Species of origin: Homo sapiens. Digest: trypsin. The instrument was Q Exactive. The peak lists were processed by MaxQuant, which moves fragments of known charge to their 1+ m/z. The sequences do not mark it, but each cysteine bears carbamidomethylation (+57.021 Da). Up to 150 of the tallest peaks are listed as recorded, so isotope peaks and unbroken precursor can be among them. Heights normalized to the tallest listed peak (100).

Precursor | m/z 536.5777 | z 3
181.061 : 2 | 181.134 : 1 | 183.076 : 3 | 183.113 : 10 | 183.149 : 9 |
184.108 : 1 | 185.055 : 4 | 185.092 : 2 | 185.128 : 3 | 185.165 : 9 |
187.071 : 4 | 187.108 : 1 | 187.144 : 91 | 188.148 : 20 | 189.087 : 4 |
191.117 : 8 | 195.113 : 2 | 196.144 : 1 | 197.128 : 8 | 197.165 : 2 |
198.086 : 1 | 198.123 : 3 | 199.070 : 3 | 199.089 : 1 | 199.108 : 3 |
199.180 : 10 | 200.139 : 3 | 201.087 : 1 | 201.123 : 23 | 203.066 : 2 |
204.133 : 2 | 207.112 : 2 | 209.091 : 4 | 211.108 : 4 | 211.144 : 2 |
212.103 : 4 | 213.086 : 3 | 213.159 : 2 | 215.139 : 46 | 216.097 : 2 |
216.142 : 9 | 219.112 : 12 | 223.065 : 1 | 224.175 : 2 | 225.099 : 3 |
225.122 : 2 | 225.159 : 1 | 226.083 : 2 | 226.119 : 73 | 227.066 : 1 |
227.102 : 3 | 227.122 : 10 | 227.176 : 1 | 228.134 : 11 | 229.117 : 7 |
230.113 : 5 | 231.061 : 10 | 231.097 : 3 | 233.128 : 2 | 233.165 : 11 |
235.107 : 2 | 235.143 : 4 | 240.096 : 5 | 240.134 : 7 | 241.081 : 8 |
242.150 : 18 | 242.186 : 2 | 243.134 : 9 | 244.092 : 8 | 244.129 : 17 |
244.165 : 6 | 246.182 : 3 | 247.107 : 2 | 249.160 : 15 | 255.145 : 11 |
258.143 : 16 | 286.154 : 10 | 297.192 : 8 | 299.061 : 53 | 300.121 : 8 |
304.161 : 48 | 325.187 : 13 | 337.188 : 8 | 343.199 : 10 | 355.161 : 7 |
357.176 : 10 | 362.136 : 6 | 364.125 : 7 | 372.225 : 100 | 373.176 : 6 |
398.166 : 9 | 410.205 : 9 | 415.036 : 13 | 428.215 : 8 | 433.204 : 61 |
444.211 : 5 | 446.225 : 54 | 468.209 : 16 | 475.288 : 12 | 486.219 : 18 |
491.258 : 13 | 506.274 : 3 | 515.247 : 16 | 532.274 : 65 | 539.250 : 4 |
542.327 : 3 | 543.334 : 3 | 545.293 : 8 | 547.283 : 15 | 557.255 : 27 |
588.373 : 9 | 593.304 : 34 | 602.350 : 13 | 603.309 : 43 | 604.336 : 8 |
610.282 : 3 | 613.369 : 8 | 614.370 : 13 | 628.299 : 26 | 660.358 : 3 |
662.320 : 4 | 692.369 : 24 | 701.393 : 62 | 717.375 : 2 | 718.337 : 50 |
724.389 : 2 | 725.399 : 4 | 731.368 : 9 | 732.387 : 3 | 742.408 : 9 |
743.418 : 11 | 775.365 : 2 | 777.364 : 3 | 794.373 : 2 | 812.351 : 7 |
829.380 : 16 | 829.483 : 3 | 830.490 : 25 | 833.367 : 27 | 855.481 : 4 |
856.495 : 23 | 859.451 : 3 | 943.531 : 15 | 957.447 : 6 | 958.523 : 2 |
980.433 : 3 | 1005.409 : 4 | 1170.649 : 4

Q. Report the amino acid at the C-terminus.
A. The residue is arginine (R).

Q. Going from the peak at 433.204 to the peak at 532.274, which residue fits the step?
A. The residue matching the gap of 99.070 is valine (V), residue mass 99.068.

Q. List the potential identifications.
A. (ac)-ADKEAAFDDAVEER
Estimated confidence: very strong

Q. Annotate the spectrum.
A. y4 at 532.274, y3 at 433.204, y6 at 718.337, y2 at 304.161, y5 at 603.309, b5 at 557.255, y7 at 833.367, b6 at 628.299, b4 at 486.219, b4-H2O at 468.209, y4-NH3 at 515.247, b3 at 357.176, y2-H2O at 286.154, internal-DKEA at 444.211, b9 at 1005.409, b5-H2O at 539.250, y8 at 980.433, b6-H2O at 610.282, b7 at 775.365, a2 at 201.087